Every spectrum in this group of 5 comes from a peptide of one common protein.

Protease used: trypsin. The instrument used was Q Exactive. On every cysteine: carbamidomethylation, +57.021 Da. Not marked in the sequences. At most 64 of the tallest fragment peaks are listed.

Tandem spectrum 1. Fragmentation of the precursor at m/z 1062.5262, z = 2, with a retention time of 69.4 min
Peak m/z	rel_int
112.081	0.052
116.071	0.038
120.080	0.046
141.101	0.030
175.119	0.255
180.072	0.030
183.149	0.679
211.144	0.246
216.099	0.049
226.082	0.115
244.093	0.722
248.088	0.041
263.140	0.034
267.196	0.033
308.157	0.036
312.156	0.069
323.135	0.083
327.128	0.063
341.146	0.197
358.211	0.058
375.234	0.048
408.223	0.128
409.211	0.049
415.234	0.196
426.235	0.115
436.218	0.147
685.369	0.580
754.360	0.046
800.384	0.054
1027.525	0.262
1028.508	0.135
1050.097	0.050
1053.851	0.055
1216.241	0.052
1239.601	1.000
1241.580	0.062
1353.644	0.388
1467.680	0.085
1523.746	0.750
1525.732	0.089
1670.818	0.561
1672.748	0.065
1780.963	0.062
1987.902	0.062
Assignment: ENPIFGINPDNIDFYTVR
Confidence: 99%
Assigned peaks:
ion	m/z
F immonium	120.080
y1+	175.119
internal PI-CO	183.149
internal PI	211.144
a2+	216.099
b2-H2O+	226.082
b2+	244.093
b3-H2O+	323.135
internal NPD	327.128
b3+	341.146
y3-NH3+	358.211
y3+	375.234
internal PIFG	415.234
b4-H2O+	436.218
y5+	685.369
y6+	800.384
y8+	1027.525
y10+	1239.601
y11+	1353.644
y13+	1523.746
y14+	1670.818

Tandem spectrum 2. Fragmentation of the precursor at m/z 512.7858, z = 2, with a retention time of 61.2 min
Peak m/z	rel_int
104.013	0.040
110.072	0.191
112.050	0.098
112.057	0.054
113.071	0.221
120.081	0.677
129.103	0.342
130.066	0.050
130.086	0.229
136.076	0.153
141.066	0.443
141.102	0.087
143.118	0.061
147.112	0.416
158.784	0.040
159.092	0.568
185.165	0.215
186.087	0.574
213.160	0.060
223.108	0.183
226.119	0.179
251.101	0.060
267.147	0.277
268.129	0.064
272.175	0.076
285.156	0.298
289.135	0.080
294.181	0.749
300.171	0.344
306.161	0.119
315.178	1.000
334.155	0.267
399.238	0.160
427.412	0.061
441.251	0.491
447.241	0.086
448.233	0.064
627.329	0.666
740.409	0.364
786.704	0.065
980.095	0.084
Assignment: NAVIWFFK
Confidence: 99%
Assigned peaks:
ion	m/z
F immonium	120.081
y1-H2O+	129.103
y1-NH3+	130.086
y1+	147.112
W immonium	159.092
internal VI-CO	185.165
b2+	186.087
internal VI	213.160
b3-H2O+	267.147
b3-NH3+	268.129
internal IW-CO	272.175
b3+	285.156
y2+	294.181
internal IW	300.171
internal WF-CO	306.161
internal WF	334.155
internal VIW	399.238
y3+	441.251
internal IWF	447.241
y4+	627.329
y5+	740.409

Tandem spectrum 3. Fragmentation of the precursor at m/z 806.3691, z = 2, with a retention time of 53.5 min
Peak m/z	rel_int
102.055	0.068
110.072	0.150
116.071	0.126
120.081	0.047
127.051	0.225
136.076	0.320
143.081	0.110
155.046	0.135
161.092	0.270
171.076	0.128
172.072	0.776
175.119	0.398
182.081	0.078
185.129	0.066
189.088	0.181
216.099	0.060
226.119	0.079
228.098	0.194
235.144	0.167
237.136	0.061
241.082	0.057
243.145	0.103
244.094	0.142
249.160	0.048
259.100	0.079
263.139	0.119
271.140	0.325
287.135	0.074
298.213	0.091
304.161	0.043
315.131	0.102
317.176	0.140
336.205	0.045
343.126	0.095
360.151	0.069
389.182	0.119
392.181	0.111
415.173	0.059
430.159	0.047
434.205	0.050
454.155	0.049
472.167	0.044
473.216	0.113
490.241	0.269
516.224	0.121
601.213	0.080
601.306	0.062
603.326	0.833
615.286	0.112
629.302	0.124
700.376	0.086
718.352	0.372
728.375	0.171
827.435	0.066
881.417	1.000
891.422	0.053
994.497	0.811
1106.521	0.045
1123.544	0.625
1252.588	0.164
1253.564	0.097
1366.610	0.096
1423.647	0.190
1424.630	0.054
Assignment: TSGNEEIYDIWER
Confidence: 99%
Assigned peaks:
ion	m/z
E immonium	102.055
Y immonium	136.076
a2+	161.092
b2-H2O+	171.076
internal GN	172.072
y1+	175.119
b2+	189.088
internal NE-CO	216.099
b3-H2O+	228.098
internal NE	244.094
y2-NH3+	287.135
y2+	304.161
b4-NH3+	343.126
b4+	360.151
internal IYD	392.181
internal GNEE	430.159
b5-NH3+	472.167
y3-NH3+	473.216
y3+	490.241
b6-NH3+	601.213
y4+	603.326
y5+	718.352
y6+	881.417
y7+	994.497
y8-NH3+	1106.521
y8+	1123.544
y9+	1252.588
y11+	1423.647

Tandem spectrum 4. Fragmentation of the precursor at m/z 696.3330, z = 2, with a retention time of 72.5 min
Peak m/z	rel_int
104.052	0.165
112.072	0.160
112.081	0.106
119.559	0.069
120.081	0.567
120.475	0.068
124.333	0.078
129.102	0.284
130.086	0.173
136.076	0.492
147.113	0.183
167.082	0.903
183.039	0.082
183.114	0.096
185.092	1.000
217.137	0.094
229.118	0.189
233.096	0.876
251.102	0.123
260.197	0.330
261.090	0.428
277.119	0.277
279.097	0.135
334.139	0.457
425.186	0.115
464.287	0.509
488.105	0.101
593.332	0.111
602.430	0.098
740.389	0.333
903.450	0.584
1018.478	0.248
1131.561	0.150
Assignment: EMLDYFEGFLK
Confidence: 99%
Assigned peaks:
ion	m/z
M immonium	104.052
F immonium	120.081
y1-H2O+	129.102
y1-NH3+	130.086
Y immonium	136.076
y1+	147.113
internal LD	229.118
a2+	233.096
internal DY-CO	251.102
y2+	260.197
b2+	261.090
internal FE	277.119
internal DY	279.097
internal FEG	334.139
y4+	464.287
y5+	593.332
y6+	740.389
y7+	903.450
y8+	1018.478
y9+	1131.561

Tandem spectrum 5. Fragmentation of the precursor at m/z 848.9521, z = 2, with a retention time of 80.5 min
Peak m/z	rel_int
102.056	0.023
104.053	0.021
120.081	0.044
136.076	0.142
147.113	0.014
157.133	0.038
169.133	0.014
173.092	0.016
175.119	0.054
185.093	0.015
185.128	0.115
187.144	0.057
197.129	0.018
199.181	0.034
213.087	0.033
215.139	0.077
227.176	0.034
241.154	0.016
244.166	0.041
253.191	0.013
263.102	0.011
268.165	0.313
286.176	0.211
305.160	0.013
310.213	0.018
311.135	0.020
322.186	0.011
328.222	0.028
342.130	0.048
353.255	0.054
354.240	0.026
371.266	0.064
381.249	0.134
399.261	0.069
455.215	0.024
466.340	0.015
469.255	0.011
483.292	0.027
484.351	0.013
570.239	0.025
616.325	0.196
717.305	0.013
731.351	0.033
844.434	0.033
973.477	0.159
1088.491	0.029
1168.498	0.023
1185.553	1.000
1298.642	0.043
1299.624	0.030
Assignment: LATLIPDEIDFFFR
Confidence: 99%
Assigned peaks:
ion	m/z
E immonium	102.056
F immonium	120.081
a2+	157.133
internal AT	173.092
y1+	175.119
internal PD-CO	185.093
b2+	185.128
internal TL-CO	187.144
internal TL-H2O	197.129
internal LI-CO	199.181
internal PD	213.087
internal TL	215.139
internal LI	227.176
internal DF	263.102
b3-H2O+	268.165
b3+	286.176
y2-NH3+	305.160
internal TLI-H2O	310.213
y2+	322.186
internal TLI	328.222
internal PDE	342.130
a4+	371.266
b4-H2O+	381.249
b4+	399.261
internal IPDE	455.215
y3+	469.255
internal PDEID	570.239
y4+	616.325
internal PDEIDF	717.305
y5+	731.351
y6+	844.434
y7+	973.477
y9+	1185.553
y10+	1298.642

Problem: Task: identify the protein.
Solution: Transcription elongation factor GreA (greA, S5ZYJ4, Treponema pedis).

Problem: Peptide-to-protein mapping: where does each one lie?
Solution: TSGNEEIYDIWER (117-129), LATLIPDEIDFFFR (184-197), ENPIFGINPDNIDFYTVR (415-432), EMLDYFEGFLK (477-487), NAVIWFFK (609-616).

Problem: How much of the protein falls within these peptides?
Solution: That is 64 of 891 residues, so 7%.